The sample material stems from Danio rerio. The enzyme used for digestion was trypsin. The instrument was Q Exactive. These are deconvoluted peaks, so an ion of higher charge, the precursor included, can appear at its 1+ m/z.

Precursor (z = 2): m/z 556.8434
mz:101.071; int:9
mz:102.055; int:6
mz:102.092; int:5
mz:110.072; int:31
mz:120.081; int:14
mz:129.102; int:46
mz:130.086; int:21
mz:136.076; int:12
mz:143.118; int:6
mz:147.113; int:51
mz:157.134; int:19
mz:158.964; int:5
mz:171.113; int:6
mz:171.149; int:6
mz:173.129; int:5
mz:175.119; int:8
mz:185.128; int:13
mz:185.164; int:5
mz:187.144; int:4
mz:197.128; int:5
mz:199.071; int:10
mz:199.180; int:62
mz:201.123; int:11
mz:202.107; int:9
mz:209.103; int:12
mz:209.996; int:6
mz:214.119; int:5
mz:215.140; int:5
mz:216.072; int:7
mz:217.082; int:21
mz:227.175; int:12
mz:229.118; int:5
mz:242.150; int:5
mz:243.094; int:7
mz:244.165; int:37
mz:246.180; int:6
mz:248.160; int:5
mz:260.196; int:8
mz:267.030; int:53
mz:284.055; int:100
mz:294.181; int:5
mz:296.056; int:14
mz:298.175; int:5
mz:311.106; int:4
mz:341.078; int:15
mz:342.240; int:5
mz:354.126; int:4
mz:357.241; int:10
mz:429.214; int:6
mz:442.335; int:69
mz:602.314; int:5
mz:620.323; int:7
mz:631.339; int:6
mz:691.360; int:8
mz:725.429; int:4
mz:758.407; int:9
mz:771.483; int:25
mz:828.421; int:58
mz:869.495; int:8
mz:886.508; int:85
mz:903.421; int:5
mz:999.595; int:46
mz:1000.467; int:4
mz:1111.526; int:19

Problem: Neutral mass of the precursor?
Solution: Mass (neutral) 1111.672 Da, computed as (m/z − 1.00728) × 2.

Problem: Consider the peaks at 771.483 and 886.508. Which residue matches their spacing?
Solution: Spacing 115.025 -> aspartate (D), residue mass 115.027.

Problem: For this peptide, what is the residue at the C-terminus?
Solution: That is lysine (K).

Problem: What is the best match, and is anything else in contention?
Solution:
1) ILDNLRLQK, 0.98

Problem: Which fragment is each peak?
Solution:
101.071 Imm-Q
129.102 y1-H2O
130.086 y1-NH3
147.113 y1
199.180 a2
227.175 b2
725.429 b6
771.483 y6
886.508 y7
999.595 y8

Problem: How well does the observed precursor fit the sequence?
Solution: +0.8 ppm, based on a calculated m/z of 556.8429.

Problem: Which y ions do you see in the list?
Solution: y1, y6, y7 and y8.

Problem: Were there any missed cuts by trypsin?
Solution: The missed-cleavage count is 1, with no cut after R6.